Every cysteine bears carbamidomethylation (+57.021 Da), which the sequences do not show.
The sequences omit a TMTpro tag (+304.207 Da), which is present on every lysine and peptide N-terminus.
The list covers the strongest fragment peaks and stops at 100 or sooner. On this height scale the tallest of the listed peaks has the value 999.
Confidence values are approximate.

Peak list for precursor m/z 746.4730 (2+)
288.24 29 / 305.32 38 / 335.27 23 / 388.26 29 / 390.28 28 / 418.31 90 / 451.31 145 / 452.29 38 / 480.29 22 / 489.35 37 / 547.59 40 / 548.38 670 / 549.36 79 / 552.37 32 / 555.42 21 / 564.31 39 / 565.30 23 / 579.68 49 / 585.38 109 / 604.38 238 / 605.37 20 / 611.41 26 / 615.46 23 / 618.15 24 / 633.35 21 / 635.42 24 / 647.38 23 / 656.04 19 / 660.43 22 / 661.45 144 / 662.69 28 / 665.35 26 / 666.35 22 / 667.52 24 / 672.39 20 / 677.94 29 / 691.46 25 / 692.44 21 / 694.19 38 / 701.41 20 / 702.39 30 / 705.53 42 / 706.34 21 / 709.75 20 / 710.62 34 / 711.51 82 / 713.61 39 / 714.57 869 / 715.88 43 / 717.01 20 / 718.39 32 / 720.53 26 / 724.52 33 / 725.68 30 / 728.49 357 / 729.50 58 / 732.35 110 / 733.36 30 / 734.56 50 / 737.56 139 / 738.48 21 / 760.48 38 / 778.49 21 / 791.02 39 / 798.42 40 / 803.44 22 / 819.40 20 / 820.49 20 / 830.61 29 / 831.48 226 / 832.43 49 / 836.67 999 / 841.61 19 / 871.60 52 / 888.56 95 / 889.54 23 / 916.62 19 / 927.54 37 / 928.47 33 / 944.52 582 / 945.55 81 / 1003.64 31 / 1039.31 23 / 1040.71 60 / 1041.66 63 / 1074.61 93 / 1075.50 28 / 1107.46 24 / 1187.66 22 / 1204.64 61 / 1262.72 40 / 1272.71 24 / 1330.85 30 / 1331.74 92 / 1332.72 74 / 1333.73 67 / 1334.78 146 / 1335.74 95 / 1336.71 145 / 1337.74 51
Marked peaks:
y2: 548.38
b6: 944.52
b3: 604.38
b5: 831.48
y1: 451.31
y3: 661.45
precursor-H2O²⁺: 737.56
b4: 732.35
y5: 888.56
y7: 1074.61
b1: 418.31
b6+i: 945.55
y2+i: 549.36
b7: 1041.66
y5-NH3: 871.60
b5+i: 832.43
y1+i: 452.29
y4: 760.48
b2: 489.35
b6-NH3: 927.54
y6: 1003.64
b4+i: 733.36
y7+i: 1075.50
a1: 390.28
y5+i: 889.54
a5: 803.44
b3+i: 605.37
Leading candidate: IADQVIPK - 99%
Modifications: only the fixed ones
Formula: C56[13C]14H120N12[15N]4O18
Calculated monoisotopic mass: 1490.9318 Da
Mass error: -0.2 ppm
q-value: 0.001
Protein match: DNA-directed RNA polymerase III subunit RPC2 (POLR3B, Q9NW08)
Location: 387-394
Protein's organism: Homo sapiens

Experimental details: The sample derives from Homo sapiens. Sample conditions: strain: HEK293; material: streptavidin pulldown of cell lysate; extract: biotinylated proteins (BASU proximity labelling, streptavidin enrichment); mixed conditions: ZIKV sfRNA-BoxB or control RNA motif, Zika virus or mock infection. Protease for the digest: trypsin. MS instrument: Q Exactive HF | fragmentation: CID. Expect fragment mass errors of up to 0.5 m/z.